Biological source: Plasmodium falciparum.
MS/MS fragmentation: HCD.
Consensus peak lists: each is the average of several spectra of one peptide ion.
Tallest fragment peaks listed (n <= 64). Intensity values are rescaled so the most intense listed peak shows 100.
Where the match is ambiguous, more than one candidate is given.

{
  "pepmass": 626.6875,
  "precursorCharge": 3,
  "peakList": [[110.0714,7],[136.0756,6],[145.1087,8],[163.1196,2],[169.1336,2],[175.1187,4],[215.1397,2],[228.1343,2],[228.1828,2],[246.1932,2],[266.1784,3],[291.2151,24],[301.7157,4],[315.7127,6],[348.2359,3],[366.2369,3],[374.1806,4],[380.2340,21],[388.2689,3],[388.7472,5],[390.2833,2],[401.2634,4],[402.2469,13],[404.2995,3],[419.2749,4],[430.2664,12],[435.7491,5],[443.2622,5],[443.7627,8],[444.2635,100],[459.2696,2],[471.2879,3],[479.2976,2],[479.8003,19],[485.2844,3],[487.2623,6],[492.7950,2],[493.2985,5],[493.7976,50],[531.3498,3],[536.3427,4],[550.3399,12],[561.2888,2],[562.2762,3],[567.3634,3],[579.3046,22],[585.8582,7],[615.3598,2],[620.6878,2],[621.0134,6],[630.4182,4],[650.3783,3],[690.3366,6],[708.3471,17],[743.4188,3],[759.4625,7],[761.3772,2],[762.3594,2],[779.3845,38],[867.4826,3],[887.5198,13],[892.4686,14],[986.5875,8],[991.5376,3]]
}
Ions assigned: 444.2635 is b5^2; 493.7976 is b6^2; 779.3845 is y5; 291.2151 is y1; 579.3046 is y3; 380.2340 is b4^2; 708.3471 is y4; 892.4686 is y6; 887.5198 is b5; 402.2469 is y2-NH3; 550.3399 is b7^2; 145.1087 is cleaved tag; 986.5875 is b6; 759.4625 is b4; 585.8582 is b8^2; 315.7127 is b3^2; 690.3366 is y4-H2O; 487.2623 is y7-H2O^2; 621.0134 is prec-NH3^3; 435.7491 is b5-NH3^2; 419.2749 is y2; 401.2634 is y2-H2O; 630.4182 is b3; 562.2762 is y3-NH3; 485.2844 is b6-NH3^2; 531.3498 is b2; 650.3783 is b9^2; 991.5376 is y7; 266.1784 is b2^2; 620.6878 is prec-H2O^3; 561.2888 is y3-H2O; 761.3772 is y5-H2O; 762.3594 is y5-NH3; 228.1343 is internal QV
Proposed sequence: (+144.10)-NK(+144.10)VEQVIAEC(+57.02)QK(+144.10) - 99%
Elemental formula: C72[13C]9H140N21[15N]3O24S; Explained intensity: 77%